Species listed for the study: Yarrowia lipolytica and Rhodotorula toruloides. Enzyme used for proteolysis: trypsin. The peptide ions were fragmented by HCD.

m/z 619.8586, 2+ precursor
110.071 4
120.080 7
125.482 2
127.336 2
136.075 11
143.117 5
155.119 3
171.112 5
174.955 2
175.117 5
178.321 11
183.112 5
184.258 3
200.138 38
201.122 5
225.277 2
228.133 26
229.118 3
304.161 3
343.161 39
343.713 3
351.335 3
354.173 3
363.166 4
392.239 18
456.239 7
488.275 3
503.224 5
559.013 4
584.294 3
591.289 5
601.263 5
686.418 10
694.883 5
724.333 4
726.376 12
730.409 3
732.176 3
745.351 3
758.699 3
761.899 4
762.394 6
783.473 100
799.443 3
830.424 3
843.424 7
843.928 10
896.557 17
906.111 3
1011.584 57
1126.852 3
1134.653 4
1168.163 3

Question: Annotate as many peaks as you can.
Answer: [(175.117, "y1+ +R"), (686.418, "y6+"), (343.713, "y6++"), (783.473, "y7+ +P"), (392.239, "y7++"), (896.557, "y8+ +L"), (1011.584, "y9+ +D"), (228.133, "b2+ +NI"), (343.161, "b3+ +D"), (456.239, "b4+ +L"), (200.138, "a2+"), (183.112, "IS-H2O internal"), (201.122, "IS internal"), (229.118, "ID internal")]

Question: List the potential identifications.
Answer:
- NIDLPPTLISR (0.85)
- NIDLPPTLLSR (0.10)
Leucine and isoleucine cannot be told apart here.